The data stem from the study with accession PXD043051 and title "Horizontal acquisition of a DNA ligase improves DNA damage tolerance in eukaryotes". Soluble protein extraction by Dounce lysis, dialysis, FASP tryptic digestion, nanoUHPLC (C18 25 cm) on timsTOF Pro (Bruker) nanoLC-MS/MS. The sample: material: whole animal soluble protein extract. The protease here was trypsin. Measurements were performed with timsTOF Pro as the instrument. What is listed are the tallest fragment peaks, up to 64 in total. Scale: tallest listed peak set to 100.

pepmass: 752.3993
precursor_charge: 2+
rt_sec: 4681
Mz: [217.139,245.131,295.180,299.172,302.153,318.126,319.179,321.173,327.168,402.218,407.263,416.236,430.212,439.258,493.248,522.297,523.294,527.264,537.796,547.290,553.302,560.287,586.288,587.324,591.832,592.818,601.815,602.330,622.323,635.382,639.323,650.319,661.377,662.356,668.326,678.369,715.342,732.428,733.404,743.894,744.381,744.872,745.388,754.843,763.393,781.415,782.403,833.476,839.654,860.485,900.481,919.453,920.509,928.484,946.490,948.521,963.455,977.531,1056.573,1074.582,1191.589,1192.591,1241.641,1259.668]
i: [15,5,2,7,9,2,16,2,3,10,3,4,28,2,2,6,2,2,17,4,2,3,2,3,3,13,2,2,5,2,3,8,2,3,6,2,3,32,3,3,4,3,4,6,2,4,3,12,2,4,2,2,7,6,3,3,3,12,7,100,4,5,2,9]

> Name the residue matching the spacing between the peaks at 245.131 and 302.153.
The match is glycine (G): gap 57.022, residue mass 57.021.

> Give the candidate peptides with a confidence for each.
1. MLGQPGSTPLDLFK	99%

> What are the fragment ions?
y3 +LFK	407.263
y4 +D	522.297
y5 +L	635.382
y6 +P	732.428
y7 +T	833.476
y8 +S	920.509
y9 +G	977.531
y10 +P	1074.582
y10++	537.796
y12 +GQ	1259.668
b2 +ML	245.131
b3 +G	302.153
b4 +Q	430.212
b5 +P	527.264
y10-H2O	1056.573
y11-H2O++	592.818
y12-H2O	1241.641
y13-NH3++	678.369
a2	217.139
a4	402.218
int LGQ	299.172
int PLDL	439.258

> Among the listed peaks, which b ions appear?
b2, b3, b4 and b5.

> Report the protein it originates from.
beta-mannosidase (XAT740_LOCUS9452, A0A814BJG8, Adineta ricciae), residues 499 to 512 (not unique: other genes encoding it, 19).